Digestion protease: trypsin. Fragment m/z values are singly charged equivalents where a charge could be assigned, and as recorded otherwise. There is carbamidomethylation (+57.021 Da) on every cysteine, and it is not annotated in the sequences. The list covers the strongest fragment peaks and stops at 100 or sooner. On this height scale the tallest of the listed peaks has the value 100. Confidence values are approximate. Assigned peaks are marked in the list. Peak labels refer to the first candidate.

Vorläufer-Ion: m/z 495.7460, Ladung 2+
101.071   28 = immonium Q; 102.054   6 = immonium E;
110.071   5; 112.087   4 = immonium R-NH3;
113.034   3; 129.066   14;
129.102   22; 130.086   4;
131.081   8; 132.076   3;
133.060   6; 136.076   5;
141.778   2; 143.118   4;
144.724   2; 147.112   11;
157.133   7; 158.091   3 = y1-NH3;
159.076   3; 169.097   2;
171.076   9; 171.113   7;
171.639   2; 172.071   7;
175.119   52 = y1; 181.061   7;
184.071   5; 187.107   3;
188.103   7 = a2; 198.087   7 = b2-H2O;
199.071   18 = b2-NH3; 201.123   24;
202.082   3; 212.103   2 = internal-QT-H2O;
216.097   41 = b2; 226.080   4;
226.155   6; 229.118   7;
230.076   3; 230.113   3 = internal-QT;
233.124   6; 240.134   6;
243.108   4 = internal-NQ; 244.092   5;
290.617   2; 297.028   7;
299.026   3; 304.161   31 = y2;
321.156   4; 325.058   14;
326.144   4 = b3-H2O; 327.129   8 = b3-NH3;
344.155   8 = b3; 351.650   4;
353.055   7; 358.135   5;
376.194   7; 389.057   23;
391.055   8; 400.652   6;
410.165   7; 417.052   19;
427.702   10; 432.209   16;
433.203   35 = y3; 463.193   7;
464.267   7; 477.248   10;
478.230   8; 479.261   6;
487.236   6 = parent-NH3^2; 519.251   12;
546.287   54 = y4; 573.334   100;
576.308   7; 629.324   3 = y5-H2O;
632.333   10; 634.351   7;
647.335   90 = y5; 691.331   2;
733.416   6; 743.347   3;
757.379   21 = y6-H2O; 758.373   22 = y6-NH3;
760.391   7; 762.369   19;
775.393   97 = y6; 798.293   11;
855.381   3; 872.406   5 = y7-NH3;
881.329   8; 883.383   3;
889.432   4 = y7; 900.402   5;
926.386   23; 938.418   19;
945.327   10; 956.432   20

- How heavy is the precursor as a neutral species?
  989.477 Da, obtained as 2 × (m/z − 1.00728).

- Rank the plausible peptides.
  TNQTLEER
Assignment confidence: 99%
Lower-ranked matches: -

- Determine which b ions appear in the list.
  b2 and b3.

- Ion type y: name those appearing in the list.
  y1, y2, y3, y4, y5, y6 and y7.

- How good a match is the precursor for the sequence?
  The deviation from the calculated m/z of 495.7462 is -0.3 ppm.